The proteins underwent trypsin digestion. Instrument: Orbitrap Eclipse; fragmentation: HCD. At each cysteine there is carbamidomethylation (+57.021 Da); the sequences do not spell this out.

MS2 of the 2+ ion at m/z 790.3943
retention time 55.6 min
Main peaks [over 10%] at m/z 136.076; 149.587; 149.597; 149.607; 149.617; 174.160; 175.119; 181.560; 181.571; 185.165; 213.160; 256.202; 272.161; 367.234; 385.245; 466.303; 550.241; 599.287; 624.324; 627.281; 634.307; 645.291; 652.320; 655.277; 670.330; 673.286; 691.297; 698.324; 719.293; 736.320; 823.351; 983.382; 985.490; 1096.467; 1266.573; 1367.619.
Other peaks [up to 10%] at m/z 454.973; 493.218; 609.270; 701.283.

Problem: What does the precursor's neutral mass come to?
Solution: 1578.774 Da, obtained as 2 × (m/z − 1.00728).

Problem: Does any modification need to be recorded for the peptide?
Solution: Modified: yes (acetylation on K4).

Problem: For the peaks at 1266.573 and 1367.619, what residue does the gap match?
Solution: Subtraction gives 101.046, which matches the residue mass of threonine (T) (101.048).

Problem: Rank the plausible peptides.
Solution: VLTK(ac)LCSWGTCGR
Conf.: almost certain, 99%
Other candidates: none found

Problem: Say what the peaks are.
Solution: {"y1": 175.119, "a2": 185.165, "b2": 213.160, "int. TK(ac)": 272.161, "int. LTK(ac)-H2O": 367.234, "int. LTK(ac)": 385.245, "b4-H2O": 466.303, "y4": 493.218, "y5": 550.241, "y6-NH3": 719.293, "y6": 736.320, "y7": 823.351, "y8": 983.382, "y9": 1096.467, "y10": 1266.573, "y11": 1367.619}

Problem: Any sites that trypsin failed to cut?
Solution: The peptide contains none.

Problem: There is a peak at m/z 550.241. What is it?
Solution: The signal at m/z 550.241 corresponds to y5, namely the last 5 residues (GTCGR), charge 1+.